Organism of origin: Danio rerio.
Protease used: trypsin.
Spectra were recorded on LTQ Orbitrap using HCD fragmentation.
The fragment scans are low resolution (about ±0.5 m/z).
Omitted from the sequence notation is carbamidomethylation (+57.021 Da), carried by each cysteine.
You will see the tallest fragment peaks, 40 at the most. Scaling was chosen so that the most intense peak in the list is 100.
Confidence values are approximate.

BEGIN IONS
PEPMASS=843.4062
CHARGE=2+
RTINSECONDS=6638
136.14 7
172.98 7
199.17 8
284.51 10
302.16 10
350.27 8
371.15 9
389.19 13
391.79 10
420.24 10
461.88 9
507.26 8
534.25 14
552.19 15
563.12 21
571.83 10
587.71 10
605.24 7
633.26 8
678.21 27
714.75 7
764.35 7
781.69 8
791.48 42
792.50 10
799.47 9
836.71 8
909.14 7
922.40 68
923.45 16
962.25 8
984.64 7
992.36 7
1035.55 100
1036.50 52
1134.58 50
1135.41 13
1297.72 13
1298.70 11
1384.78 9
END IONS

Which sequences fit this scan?
DGESYVLMLDTSLSR (prob. 0.99)

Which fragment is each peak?
m/z 1035.55: y9+
m/z 922.40: y8+
m/z 1036.50: y9+ iso1
m/z 1134.58: y10+
m/z 791.48: y7+
m/z 678.21: y6+
m/z 563.12: y5+
m/z 923.45: y8+ iso1
m/z 552.19: b5+
m/z 534.25: b5-H2O+
m/z 1297.72: y11+
m/z 1135.41: y10+ iso1
m/z 389.19: b4+
m/z 1298.70: y11+ iso1
m/z 302.16: b3+
m/z 792.50: y7+ iso1
m/z 371.15: b4-H2O+
m/z 1384.78: y12+
m/z 461.88: y8++
m/z 633.26: b6-H2O+
m/z 172.98: b2+
m/z 136.14: Imm-Y
m/z 764.35: b7+

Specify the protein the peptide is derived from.
BOS complex subunit NOMO1 (nomo, X1WEJ6), residues 1092 to 1106.

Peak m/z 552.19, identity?
The m/z 552.19 peak is b5+, meaning the first 5 residues (DGESY), charge 1+.

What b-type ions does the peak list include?
b2, b3, b4, b5 and b7.